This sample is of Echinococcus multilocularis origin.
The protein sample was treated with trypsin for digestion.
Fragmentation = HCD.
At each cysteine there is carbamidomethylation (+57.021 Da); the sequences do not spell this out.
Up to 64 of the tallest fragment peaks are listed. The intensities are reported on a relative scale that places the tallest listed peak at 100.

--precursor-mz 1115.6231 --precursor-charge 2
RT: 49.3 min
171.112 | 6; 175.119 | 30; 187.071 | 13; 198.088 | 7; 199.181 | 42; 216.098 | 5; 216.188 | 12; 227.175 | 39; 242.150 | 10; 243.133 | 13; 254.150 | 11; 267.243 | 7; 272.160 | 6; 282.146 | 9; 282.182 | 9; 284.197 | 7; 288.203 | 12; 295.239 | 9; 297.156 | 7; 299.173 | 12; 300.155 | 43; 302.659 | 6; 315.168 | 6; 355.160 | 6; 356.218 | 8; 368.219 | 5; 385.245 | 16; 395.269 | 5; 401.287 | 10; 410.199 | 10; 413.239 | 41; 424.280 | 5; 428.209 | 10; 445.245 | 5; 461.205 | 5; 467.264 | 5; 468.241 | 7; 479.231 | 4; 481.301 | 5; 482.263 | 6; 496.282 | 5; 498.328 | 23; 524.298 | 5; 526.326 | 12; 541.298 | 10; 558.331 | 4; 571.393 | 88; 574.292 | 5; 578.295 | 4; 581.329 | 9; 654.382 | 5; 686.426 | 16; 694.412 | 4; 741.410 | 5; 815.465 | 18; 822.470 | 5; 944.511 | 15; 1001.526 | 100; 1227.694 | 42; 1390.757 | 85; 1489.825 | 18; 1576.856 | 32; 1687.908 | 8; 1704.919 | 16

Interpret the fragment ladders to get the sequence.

Since the precursor at m/z 1115.6231 has charge 2+, its neutral mass is 2229.232 Da.

Starting from water plus a proton (19.018), the y series reads from the C-terminus:
y1 175.119: +156.101 = R
y2 288.203: +113.084 = L/I
y3 401.287: +113.084 = L/I
y5 571.393: +170.106 = possibly A + V, or G + L/I (order not shown)
y6 686.426: +115.033 = D
y7 815.465: +129.039 = E
y8 944.511: +129.046 = E
y9 1001.526: +57.015 = G
y11 1227.694: +226.168 = a mass that would fit L/I + L/I
y12 1390.757: +163.063 = Y
y13 1489.825: +99.068 = V
y14 1576.856: +87.031 = S
y15 1704.919: +128.063 = Q
What remains between the final y ion and the whole peptide (MH+)? 525.32 = a gap (residues unknown)

Stepping through the b ions from the N-terminus, beginning from a proton (1.007):
b2 227.175: +226.168 = a mass that would fit L/I + L/I
b3 356.218: +129.043 = E
b4 413.239: +57.021 = G
b5 526.326: +113.087 = L/I
b6 654.382: +128.056 = Q
b7 741.410: +87.028 = S

From these steps alone: [gap 226.168]EGLQSVY[gap 226.168]GEED[gap 170.106]LLR. L = Leu or Ile.

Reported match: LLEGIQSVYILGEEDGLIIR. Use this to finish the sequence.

LL weighs 226.168, for the gap of 226.168.
IL weighs 226.168, for the gap of 226.168.
GL weighs 170.106, for the gap of 170.106.
The whole peptide comes to 2229.226 Da, against 2229.232 measured.

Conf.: near certain
Matched peaks: {"1001.53": "y9", "571.39": "y5", "1390.76": "y12", "300.16": "internal LEG", "1227.69": "y11", "199.18": "a2", "413.24": "b4", "227.18": "b2", "1576.86": "y14", "175.12": "y1", "498.33": "a5", "815.47": "y7", "1489.83": "y13", "1704.92": "y15", "385.25": "a4", "686.43": "y6", "944.51": "y8", "243.13": "internal LE", "187.07": "internal EG", "288.20": "y2", "526.33": "b5", "299.17": "internal GIQ", "401.29": "y3", "242.15": "internal IQ", "282.15": "internal LEG-18", "356.22": "b3", "198.09": "internal QS-18", "284.20": "internal ILG", "297.16": "internal QSV-18", "171.11": "internal GI", "315.17": "internal QSV", "741.41": "b7", "216.10": "internal QS", "822.47": "b8-18", "654.38": "b6"}